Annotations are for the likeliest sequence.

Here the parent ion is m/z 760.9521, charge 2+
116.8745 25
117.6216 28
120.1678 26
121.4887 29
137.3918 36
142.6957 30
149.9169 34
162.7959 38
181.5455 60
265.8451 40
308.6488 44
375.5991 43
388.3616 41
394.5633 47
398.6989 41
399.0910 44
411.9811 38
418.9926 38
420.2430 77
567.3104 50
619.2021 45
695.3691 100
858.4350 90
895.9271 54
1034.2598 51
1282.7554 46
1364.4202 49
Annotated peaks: 420.2430 -> b1 +[TMTpro]-D, 567.3104 -> b2 +F, 695.3691 -> b3 +Q, 858.4350 -> b4 +Y
Peptide candidates:
1) [TMTpro]-DFQYVLK[TMTpro] (prob. 0.95)
PTMs: a TMTpro tag on the N-terminus and a TMTpro tag on K7
Molecular formula: C60[13C]14H115N11[15N]4O18
Calculated monoisotopic mass: 1519.8896 Da
Cleavages seen: 4 of 6
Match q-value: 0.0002
Source protein: Noelin-3 (Olfm3, P63056)
Species: Mus musculus
Neutral mass: 1519.890 Da
Residues the ladder does not order: V5-K7

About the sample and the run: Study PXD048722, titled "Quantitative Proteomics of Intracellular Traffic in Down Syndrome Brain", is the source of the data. The analysed material came from Mus musculus. The study asks whether chronic fluoxetine treatment in young adulthood changes the synaptic proteome of the cerebral cortex in the Ts65Dn Down syndrome mouse model compared with euploid littermates. Male trisomic and euploid mice received fluoxetine or water from 28 to 88 days of age (4 per group), and synaptic fractions were compared by multiplexed quantitative proteomics. Conditions of this sample: strain: Ts65Dn x B6C3F1 offspring; material: cerebral cortex synaptic fraction; extract: Triton-insoluble synaptic fraction. Digested with trypsin. Instrument of acquisition: Orbitrap Fusion.